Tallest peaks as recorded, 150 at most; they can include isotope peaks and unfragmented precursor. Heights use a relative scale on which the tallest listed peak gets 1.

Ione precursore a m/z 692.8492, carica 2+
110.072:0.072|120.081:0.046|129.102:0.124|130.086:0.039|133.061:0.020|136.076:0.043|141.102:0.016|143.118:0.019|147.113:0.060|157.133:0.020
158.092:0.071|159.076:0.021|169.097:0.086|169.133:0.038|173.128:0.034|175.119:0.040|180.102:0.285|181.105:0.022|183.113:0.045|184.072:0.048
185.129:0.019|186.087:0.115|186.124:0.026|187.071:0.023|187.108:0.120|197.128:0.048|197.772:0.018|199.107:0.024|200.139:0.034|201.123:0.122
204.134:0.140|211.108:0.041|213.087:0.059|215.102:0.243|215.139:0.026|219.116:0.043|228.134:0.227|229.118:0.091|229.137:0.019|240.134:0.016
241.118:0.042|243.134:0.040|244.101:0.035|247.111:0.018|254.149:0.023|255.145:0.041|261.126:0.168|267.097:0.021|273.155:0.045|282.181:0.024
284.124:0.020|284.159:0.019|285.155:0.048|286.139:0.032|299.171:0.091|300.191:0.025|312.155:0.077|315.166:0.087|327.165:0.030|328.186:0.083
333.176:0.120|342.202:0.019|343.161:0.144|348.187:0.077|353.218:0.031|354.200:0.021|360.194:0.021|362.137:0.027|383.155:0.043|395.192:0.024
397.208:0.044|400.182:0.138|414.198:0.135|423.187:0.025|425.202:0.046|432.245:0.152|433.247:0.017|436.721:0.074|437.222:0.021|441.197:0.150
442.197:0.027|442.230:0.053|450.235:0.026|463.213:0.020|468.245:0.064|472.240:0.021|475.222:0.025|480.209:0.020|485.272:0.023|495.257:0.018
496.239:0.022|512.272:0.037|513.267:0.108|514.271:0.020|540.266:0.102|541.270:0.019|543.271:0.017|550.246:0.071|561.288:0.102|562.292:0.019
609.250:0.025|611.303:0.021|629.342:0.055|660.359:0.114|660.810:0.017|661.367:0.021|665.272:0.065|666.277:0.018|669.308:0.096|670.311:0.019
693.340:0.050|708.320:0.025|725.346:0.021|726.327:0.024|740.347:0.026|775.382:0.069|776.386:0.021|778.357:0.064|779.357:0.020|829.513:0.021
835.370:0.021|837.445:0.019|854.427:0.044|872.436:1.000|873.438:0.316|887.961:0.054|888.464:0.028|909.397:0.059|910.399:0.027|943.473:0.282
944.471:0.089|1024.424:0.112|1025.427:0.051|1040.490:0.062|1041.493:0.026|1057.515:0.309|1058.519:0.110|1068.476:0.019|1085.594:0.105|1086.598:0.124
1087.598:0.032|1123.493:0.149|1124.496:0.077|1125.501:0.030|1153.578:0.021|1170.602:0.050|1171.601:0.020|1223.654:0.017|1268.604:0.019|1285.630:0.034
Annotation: 147.11 y1 +K; 204.13 y2 +G; 333.18 y3 +Q(deam); 432.25 y4 +V; 561.29 y5 +E; 660.36 y6 +V; 775.38 y7 +D; 872.44 y8 +P; 436.72 y8^2+; 943.47 y9 +A; 472.24 y9^2+; 1057.52 y10 +N; 1170.60 y11 +I; 1285.63 y12 +D; 215.10 b2 +VD; 328.19 b3 +I; 442.23 b4 +N; 513.27 b5 +A; 725.35 b7 +PD; 129.10 y1-H2O; 130.09 y1-NH3; 186.12 y2-H2O; 315.17 y3-H2O; 854.43 y8-H2O; 1040.49 y10-NH3; 1153.58 y11-NH3; 1268.60 y12-NH3; 425.20 b4-NH3; 495.26 b5-H2O; 496.24 b5-NH3; 708.32 b7-NH3; 187.11 a2; 300.19 a3; 485.27 a5; 141.10 internal AP-CO; 158.09 internal NA-CO; 159.08 internal Q(deam)G-CO; 169.10 internal AP; 186.09 internal NA; 187.07 internal Q(deam)G; 200.14 internal IN-CO; 201.12 internal DI-CO; 213.09 internal PD; 228.13 internal IN; 229.12 internal DI; 284.12 internal APD; 286.14 internal VQ(deam)G; 299.17 internal INA; 312.16 internal PDV; 343.16 internal DIN; 414.20 internal DINA; 441.20 internal PDVE; 540.27 internal PDVEV; 669.31 internal PDVEVQ(deam); 229.14 internal IN isotope; 433.25 y4 isotope; 437.22 y8^2+ isotope; 442.20 internal PDVE isotope; 514.27 b5 isotope; 541.27 internal PDVEV isotope; 562.29 y5 isotope; 661.37 y6 isotope; 670.31 internal PDVEVQ(deam) isotope; 776.39 y7 isotope; 873.44 y8 isotope; 944.47 y9 isotope; 1041.49 y10-NH3 isotope; 1058.52 y10 isotope; 1171.60 y11 isotope
Hits:
1. VDINAPDVEVQ(deam)GK (0.99)
Modified residues: deamidation on Q11 | Monoisotopic mass: 1383.6882 Da | Error: -3.1 ppm | Matched intensity: 63% | Taxon: Homo sapiens | Precursor neutral mass: 1383.684 Da

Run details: The sample was taken from Homo sapiens. Sample conditions: material: saliva; clinical group: healthy; fraction: 6. Proteins were cut into peptides with trypsin. Tandem mass spectra were obtained by HCD.